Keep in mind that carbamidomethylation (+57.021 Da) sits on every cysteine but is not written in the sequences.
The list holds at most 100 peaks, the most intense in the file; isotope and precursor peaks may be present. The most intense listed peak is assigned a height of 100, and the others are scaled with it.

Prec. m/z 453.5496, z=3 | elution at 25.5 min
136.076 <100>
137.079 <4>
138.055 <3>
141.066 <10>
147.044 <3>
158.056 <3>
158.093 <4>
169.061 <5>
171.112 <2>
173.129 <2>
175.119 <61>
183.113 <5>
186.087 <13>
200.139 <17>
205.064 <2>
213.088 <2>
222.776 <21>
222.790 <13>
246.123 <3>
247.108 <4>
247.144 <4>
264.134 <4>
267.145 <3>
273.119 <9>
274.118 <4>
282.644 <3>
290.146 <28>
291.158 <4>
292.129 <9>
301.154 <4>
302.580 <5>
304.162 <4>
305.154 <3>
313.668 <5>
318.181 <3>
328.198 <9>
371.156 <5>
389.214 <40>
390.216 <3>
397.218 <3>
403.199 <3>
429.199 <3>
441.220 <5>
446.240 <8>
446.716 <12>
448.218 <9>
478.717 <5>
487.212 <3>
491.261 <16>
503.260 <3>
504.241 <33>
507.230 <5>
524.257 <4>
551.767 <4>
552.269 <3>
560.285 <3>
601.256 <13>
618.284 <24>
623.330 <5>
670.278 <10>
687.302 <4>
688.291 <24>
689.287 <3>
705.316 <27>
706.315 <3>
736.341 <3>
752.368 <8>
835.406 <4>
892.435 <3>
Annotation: y1 +R (175.119), y2 +D (290.146), y3 +V (389.214), y4 +D (504.241), y5 +N (618.284), y6 +S (705.316), b2 +AK (200.139), b3 +Q (328.198), b4 +Y (491.261), y1-NH3 (158.093), y2-NH3 (273.119), y4-NH3 (487.212), y5-NH3 (601.256), y6-H2O (687.302), y6-NH3 (688.291), b2-NH3 (183.113), int(QY-CO) (264.134), int(QY) (292.129), imm(Y) (136.076), imm(Y) isotope (137.079), y3 isotope (390.216), y6 isotope (706.315)
Best candidate: AKQYYSNDVDR - firm, 99%
Chemical formula: C58H87N17O21
Error: +0.5 ppm
Intensity explained: 65%
Bond coverage: 9 of 10
Protein: 2-oxoglutarate dehydrogenase, mitochondrial (KK1_008176, A0A151U7Z5)
Species: Cajanus cajan
Observed mass: 1357.627 Da
Order taken from the database: A1-K2

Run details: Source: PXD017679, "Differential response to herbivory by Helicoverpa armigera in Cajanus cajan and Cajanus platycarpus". Origin (species): Cajanus cajan. Sample conditions: material: leaf. Proteolysis: trypsin. Mass spectrometer: Q Exactive HF.